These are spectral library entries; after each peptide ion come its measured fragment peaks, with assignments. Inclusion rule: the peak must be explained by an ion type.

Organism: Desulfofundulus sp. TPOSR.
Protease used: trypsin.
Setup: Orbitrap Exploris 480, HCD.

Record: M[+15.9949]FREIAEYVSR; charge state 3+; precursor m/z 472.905
102.0555 41 imm E
120.0817 35 imm F
136.0765 69 imm Y
158.0931 11 y1-NH3+
175.1196 53 y1+
245.1252 15 y2-NH3+
262.1518 56 y2+
347.1716 11 b5++
361.2223 70 y3+
451.5727 54 precursor-CH4SO+++
524.2857 100 y4+
580.2592 46 b4+
653.3276 86 y5+
665.3475 17 a5+
693.3428 48 b5+
724.3679 35 y6+
764.3799 47 b6+
893.4245 34 b7+
Probability correct: 99%

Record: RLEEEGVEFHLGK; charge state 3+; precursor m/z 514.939
102.0556 42 imm E
110.0719 19 imm H
120.0816 14 imm F
129.1030 32 y1-H2O+
130.0872 4 y1-NH3+
147.1141 7 y1+
186.1254 5 y2-H2O+
204.1349 14 y2+
251.1524 7 HL internal
270.1955 6 b2+
285.1365 6 FH internal
301.1790 6 y5++
317.2200 16 y3+
329.1668 6 b5++
356.6950 14 y6-H2O++
365.7017 5 y6++
396.1685 7 EFH-H2O internal
398.2209 5 FHL internal
399.2369 14 b3+
414.1783 15 EFH internal
415.2357 4 y7++
443.7433 5 y8++
454.2803 15 y4+
499.2631 3 y9-H2O++
500.2865 6 a4+
508.9369 5 precursor-H2O+++
509.2629 9 precursor-NH3+++
527.2682 6 EFHL internal
528.2800 45 b4+
601.3491 30 y5+
613.7952 7 b10++
629.3283 6 a5+
657.3240 19 b5+
686.3487 8 a6+
696.3339 10 b6-H2O+
712.3835 15 y6-H2O+
714.3458 100 b6+
730.3934 55 y6+
785.4152 11 a7+
813.4155 21 b7+
829.4643 7 y7+
886.4822 12 y8+
942.4587 15 b8+
1089.5266 9 b9+
Probability correct: 99%

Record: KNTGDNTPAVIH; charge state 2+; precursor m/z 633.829
101.1080 3 a1+
110.0718 22 imm H
156.0775 100 y1+
216.0992 2 NT internal
226.1188 5 b2-NH3+
243.1465 6 b2+
251.1523 3 y2-H2O+
268.1671 3 PAV internal
269.1622 30 y2+
344.1955 2 b3+
368.2319 4 y3+
381.2519 3 PAVI internal
388.1474 2 NTGD internal
414.6990 3 b8++
450.2164 4 b9++
516.2416 7 b5+
536.3210 15 y5+
624.8246 7 precursor-H2O++
625.3187 16 precursor-NH3++
630.2833 2 b6+
637.3727 3 y6+
713.3236 4 b7-H2O+
714.3134 4 b7-NH3+
731.3333 11 b7+
751.4127 7 y7+
866.4381 3 y8+
881.4213 2 b9-H2O+
882.4035 3 b9-NH3+
899.4266 16 b9+
923.4541 8 y9+
970.5056 5 a10+
980.4920 5 b10-H2O+
981.4732 7 b10-NH3+
998.4958 30 b10+
1024.5160 15 y10+
1083.5857 3 a11+
1093.5614 5 b11-H2O+
1094.5614 7 b11-NH3+
1111.5812 32 b11+
1121.5349 4 y11-NH3+
1138.5559 12 y11+
Probability correct: 99%

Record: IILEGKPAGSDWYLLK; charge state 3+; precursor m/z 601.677
102.0557 4 imm E
129.1028 74 y1-H2O+
130.0871 5 y1-NH3+
136.0763 11 imm Y
147.1137 11 y1+
169.0989 4 PA internal
186.1246 59 GK internal
199.1815 100 a2+
215.1395 10 LE-CO internal
227.1765 36 b2+
243.1355 11 LE internal
260.1982 8 y2+
297.1572 7 EGK-H2O internal
300.1565 6 LEG internal
315.1684 8 EGK internal
373.2831 5 y3+
428.2534 6 LEGK internal
536.3475 5 y4+
575.3019 17 y10++
639.3538 4 y11++
667.8633 10 y12++
723.3864 9 y13-H2O++
780.4175 3 y14-NH3++
788.9273 28 y14++
845.4767 7 y15++
924.4860 4 y7+
981.5116 9 y8+
1052.5500 6 y9+
1131.5929 3 y10-H2O+
1149.5992 93 y10+
1334.7227 3 y12+
Probability correct: 99%